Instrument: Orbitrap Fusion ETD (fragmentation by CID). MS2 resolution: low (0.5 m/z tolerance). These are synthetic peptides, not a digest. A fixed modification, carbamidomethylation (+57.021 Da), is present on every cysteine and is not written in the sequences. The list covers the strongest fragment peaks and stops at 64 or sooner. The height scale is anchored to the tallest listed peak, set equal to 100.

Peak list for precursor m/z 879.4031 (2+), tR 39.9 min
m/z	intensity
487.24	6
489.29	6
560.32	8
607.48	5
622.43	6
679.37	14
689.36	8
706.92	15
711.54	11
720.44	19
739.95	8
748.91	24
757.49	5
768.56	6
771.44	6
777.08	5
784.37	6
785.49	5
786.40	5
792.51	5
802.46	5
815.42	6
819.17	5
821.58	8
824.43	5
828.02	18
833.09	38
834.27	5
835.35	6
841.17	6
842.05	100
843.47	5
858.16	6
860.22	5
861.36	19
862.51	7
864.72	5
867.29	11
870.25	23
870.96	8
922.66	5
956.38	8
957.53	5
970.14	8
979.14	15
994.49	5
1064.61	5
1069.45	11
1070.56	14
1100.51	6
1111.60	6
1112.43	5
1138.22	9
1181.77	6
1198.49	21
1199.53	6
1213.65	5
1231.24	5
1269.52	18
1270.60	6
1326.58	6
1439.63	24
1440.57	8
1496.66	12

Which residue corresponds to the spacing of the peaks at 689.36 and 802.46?
The match is leucine or isoleucine (L/I): gap 113.10, residue mass 113.08.

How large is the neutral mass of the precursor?
Neutral mass: 1756.792 Da; formula: (m/z − 1.00728) × 2.

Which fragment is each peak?
489.29 (y5), 560.32 (y6), 689.36 (y7), 706.92 (y14^2), 720.44 (b14^2), 748.91 (b15^2), 771.44 (y15^2), 802.46 (y8), 824.43 (b8-17), 833.09 (b16-18^2), 842.05 (b16^2), 870.25 (p-18^2), 1069.45 (b10), 1198.49 (b11), 1199.53 (b11 isotope), 1269.52 (b12), 1270.60 (b12 isotope), 1326.58 (b13), 1439.63 (b14), 1440.57 (b14 isotope), 1496.66 (b15)

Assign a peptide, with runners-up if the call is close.
DTEGPRQGDLEAGLGWG [strong]